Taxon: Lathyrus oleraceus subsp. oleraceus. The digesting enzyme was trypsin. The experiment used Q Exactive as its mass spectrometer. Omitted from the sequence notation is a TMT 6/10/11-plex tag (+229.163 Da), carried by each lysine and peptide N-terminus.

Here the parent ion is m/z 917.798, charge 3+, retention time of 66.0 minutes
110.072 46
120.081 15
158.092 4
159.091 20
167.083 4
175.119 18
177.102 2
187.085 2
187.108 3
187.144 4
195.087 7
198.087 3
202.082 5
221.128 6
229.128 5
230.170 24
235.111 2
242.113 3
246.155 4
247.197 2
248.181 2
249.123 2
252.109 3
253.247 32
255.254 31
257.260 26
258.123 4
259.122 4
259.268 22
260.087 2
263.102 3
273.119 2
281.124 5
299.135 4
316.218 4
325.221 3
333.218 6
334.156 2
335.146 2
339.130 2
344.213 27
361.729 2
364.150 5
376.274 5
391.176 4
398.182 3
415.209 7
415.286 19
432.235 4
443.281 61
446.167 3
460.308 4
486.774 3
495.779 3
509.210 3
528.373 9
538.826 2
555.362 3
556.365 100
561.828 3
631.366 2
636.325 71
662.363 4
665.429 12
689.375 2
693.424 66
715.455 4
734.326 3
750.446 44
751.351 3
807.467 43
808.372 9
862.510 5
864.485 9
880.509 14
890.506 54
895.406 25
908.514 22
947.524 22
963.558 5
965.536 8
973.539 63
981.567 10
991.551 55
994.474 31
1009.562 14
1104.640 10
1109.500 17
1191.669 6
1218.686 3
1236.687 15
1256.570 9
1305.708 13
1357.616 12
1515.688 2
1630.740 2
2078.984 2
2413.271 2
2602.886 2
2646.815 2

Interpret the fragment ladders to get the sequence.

With m/z 917.798 and charge 3+, the precursor has a neutral mass of 2750.372 Da.

y series, reading in from the C-terminus, initial value water plus a proton (19.018):
y1 175.119: +156.101 = R
y2 246.155: +71.036 = A
y3 432.235: +186.080 = W
y5 636.325: +204.090 = tentatively F + G, order unknown
y6 751.351: +115.026 = D
y7 808.372: +57.021 = G
y8 895.406: +87.034 = S
y9 994.474: +99.068 = V
y10 1109.500: +115.026 = D
y11 1256.570: +147.070 = F
y12 1357.616: +101.046 = T
y14 1515.688: +158.072 = tentatively A + S, or G + T, order unknown
From the last y ion up to MH+: 1235.69 = residues not identified by this step

The b series is read from the N-terminus and starts from a proton (1.007):
b1 344.213: +343.206 = N with the terminal +229.16
b2 443.281: +99.068 = V
b3 556.365: +113.084 = L/I
b4 693.424: +137.059 = H
b5 750.446: +57.022 = G
b6 807.467: +57.021 = G
b7 908.514: +101.047 = T
b8 1009.562: +101.048 = T
b10 1236.687: +227.125 = tentatively A + R, or L/I + N, or Q + V, order unknown

Sequence with mass gaps: NVLHGGTT<227.125><158.072>TFDVSGD<204.090>WAR. L stands for leucine or isoleucine, which have the same mass.

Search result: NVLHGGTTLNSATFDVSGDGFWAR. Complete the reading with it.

227.125 Da is LN, whose residues add up to 227.127.
158.072 Da is SA, whose residues add up to 158.069.
204.090 Da is GF, whose residues add up to 204.090.
Calculated mass 2750.362 Da; observed 2750.372 Da.

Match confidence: confident
Fragment matches: [(175.119, "y1"), (246.155, "y2"), (432.235, "y3"), (636.325, "y5"), (751.351, "y6"), (808.372, "y7"), (895.406, "y8"), (994.474, "y9"), (1109.500, "y10"), (1256.570, "y11"), (1357.616, "y12"), (1515.688, "y14"), (344.213, "b1"), (443.281, "b2"), (556.365, "b3"), (693.424, "b4"), (750.446, "b5"), (807.467, "b6"), (908.514, "b7"), (1009.562, "b8"), (561.828, "b9++"), (1236.687, "b10"), (662.363, "b11++"), (158.092, "y1-NH3"), (229.128, "y2-NH3"), (415.209, "y3-NH3"), (734.326, "y6-NH3"), (890.506, "b7-H2O"), (991.551, "b8-H2O"), (1104.640, "b9-H2O"), (1218.686, "b10-H2O"), (1305.708, "b11-H2O"), (689.375, "b12-NH3++"), (316.218, "a1"), (415.286, "a2"), (528.373, "a3"), (665.429, "a4"), (981.567, "a8"), (187.108, "VS internal"), (195.087, "HG internal"), (202.082, "NS internal"), (221.128, "TF-CO internal"), (249.123, "TF internal"), (252.109, "HGG internal"), (258.123, "WA internal"), (260.087, "SGD internal"), (263.102, "FD internal"), (273.119, "NSA internal"), (334.156, "FW internal"), (364.150, "TFD internal"), (391.176, "GFW internal"), (110.072, "imm(H)"), (120.081, "imm(F)"), (159.091, "imm(W)"), (230.170, "whole tag")]